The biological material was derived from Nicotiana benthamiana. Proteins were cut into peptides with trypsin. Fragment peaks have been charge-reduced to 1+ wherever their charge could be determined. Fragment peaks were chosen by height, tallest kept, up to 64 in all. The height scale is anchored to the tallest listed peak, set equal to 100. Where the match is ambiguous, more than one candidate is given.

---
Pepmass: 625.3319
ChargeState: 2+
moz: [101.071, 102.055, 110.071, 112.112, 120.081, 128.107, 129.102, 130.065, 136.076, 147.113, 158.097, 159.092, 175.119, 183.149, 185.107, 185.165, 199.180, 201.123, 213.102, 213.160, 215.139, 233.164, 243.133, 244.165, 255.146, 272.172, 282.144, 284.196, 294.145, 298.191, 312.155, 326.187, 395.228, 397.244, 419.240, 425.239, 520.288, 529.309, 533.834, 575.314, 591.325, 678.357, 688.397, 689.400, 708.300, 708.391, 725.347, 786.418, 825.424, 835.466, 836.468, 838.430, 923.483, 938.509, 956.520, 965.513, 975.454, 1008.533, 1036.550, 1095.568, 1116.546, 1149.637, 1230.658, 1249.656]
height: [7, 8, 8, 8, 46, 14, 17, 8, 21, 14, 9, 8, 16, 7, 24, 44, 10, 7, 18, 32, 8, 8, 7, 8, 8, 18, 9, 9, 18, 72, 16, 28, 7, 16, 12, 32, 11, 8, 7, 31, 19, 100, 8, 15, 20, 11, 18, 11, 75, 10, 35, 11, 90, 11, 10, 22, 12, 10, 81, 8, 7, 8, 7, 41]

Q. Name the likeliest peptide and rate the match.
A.
1) [-17.0265]-QTVLFSATFPR (0.99)

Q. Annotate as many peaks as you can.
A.
* 101.071 = imm Q
* 120.081 = imm F
* 175.119 = y1
* 255.146 = y2-NH3
* 272.172 = y2
* 294.145 = b3-H2O
* 312.155 = b3
* 397.244 = a4
* 419.240 = y3
* 425.239 = b4
* 520.288 = y4
* 591.325 = y5
* 678.357 = y6
* 825.424 = y7
* 938.509 = y8
* 1249.656 = precursor

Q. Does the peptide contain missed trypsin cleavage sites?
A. There are none.

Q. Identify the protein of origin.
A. RNA helicase (LOC104238888, A0A1U7XYS9, Nicotiana sylvestris), residues 679 to 689 (shared; other genes: 1).

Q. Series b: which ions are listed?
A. b3 and b4.

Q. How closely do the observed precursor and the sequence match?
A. Compared with the calculated m/z (625.3324), the error amounts to -0.8 ppm.